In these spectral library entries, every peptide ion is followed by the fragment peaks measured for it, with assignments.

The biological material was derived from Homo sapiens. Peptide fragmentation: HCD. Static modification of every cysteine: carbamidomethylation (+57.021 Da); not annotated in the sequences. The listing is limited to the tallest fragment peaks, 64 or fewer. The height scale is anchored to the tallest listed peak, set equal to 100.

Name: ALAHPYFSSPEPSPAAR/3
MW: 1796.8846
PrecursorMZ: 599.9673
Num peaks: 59
110.072 10 Imm-H
120.081 6 Imm-F
129.102 4
130.086 1
136.076 3 Imm-Y
157.097 9 internal SP-CO
157.134 1 a2
169.097 2 internal PA
175.119 8 y1
185.092 10 internal SP
185.128 1 b2
199.108 15 internal PE-CO
207.627 5 y4(2+)
208.109 1
223.155 2
227.103 20 internal PE
233.128 1 internal PY-CO
240.134 1 internal PAA
261.122 3 internal PY
299.670 10 y6(2+)
317.193 3 y3
353.182 1 internal PSPA
365.229 4 a4
393.224 8 b4
397.219 4 y4-NH3
400.709 1 b7(2+)
403.710 1 y8-H2O(2+)
408.190 3 internal PYF
412.717 2 y8(2+)
414.194 1
414.247 30 y4
469.727 1
483.267 1 y5-H2O
501.278 12 y5
511.263 3
527.238 3
536.240 1
568.321 3
580.321 4 y6-H2O
581.312 3
583.270 1
591.278 1
598.331 100 y6
608.331 1
653.340 1 b6
688.408 1
709.364 5 y7-H2O
710.356 1
727.374 4 y7
772.417 1 a7
800.403 5 b7
824.416 5
825.431 1
843.491 3
869.430 4 b8-H2O
938.452 5
940.478 1
956.460 7 b9-H2O
974.467 5 b9
Certainty: 0.99